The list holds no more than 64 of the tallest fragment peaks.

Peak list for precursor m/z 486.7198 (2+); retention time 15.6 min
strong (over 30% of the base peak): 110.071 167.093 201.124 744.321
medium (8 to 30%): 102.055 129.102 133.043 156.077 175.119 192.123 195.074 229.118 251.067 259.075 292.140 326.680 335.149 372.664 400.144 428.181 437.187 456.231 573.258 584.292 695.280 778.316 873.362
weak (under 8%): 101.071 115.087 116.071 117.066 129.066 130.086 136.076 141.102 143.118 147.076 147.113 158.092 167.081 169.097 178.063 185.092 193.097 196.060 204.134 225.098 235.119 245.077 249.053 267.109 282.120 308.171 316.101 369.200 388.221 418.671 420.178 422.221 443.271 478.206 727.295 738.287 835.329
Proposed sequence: VEC[+57.0215]QSH[+57.0215]R
Conf.: 90%
Lower-ranked matches: nothing close
Molecular formula: C37H61N15O14S; Monoisotopic mass: 971.4243 Da; Precursor mass error: +0.8 ppm; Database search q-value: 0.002; Protein's organism: Homo sapiens; Measured neutral mass: 971.425 Da; Order not shown by the fragments: none
Fragment annotation: 110.071 imm(H), 201.124 a(2), 744.321 y(5), 175.119 y(1), 456.231 y(3), 229.118 b(2), 133.043 imm(C(cam)), 873.362 y(6), 372.664 y(5)(2+), 102.055 imm(E), 584.292 y(4), 428.181 y(6)-H2O(2+), 437.187 y(6)(2+), 101.071 imm(Q), 478.206 p-NH3(2+), 369.200 y(2), 727.295 y(5)-NH3, 158.092 y(1)-NH3

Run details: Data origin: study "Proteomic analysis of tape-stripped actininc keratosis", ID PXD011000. The sample was prepared from Homo sapiens. Sample details: material: skin stratum corneum (tape strip); clinical group: actinic keratosis lesion. For digestion, trypsin was used. The peptide ions were fragmented by HCD; the mass spectrometer was Q Exactive.